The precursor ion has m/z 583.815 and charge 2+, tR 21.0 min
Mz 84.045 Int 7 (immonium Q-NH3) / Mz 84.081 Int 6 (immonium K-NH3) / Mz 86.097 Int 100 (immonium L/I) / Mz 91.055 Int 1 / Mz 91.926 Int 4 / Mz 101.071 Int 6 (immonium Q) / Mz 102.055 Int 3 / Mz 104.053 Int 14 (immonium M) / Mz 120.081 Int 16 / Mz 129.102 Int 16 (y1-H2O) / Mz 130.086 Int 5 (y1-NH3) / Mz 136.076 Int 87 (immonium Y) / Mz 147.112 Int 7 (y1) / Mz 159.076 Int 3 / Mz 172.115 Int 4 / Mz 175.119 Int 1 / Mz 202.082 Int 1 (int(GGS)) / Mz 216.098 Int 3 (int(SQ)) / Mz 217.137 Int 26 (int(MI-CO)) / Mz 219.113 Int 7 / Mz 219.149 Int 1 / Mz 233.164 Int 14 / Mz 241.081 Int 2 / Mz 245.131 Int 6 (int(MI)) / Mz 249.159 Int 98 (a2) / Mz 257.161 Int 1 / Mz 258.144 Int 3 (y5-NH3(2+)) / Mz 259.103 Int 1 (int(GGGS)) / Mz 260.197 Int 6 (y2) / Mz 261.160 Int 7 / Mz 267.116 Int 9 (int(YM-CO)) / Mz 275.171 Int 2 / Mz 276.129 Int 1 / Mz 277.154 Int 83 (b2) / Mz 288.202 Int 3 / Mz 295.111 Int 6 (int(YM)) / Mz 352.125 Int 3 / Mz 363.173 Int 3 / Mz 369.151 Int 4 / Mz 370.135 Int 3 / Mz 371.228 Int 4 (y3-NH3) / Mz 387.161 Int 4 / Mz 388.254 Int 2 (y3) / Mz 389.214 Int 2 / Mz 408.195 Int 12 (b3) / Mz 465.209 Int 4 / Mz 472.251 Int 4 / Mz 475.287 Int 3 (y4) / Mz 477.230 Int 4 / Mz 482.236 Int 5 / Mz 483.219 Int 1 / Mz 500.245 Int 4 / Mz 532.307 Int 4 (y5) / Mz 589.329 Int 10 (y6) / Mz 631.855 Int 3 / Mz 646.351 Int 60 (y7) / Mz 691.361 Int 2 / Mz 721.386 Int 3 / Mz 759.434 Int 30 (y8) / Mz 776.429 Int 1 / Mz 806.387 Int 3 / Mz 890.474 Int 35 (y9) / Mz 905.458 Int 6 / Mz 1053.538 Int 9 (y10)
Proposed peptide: IYMIGGGSQLK (99%)
Modified residues: none
Chemical formula: C52H87N13O15S
Calculated mass: 1165.6165 Da
Matched intensity: 84%
Bonds covered: 10 of 10
Protein: Type IV pilus assembly protein PilM (Cthe_2686, A3DIV6)

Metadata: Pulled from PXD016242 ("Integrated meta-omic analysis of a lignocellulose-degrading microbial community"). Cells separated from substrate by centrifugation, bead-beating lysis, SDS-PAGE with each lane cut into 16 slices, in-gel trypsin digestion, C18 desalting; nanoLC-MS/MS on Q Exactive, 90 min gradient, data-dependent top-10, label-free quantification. Sample details: organism: SEM1b microbial consortium (Ruminiclostridium thermocellum, Coprothermobacter proteolyticus, Methanothermobacter thermautotrophicus and others); material: cells from culture; medium: spruce cellulose medium; time: 13 h. The proteins were cleaved with trypsin. Instrument: Q Exactive, HCD.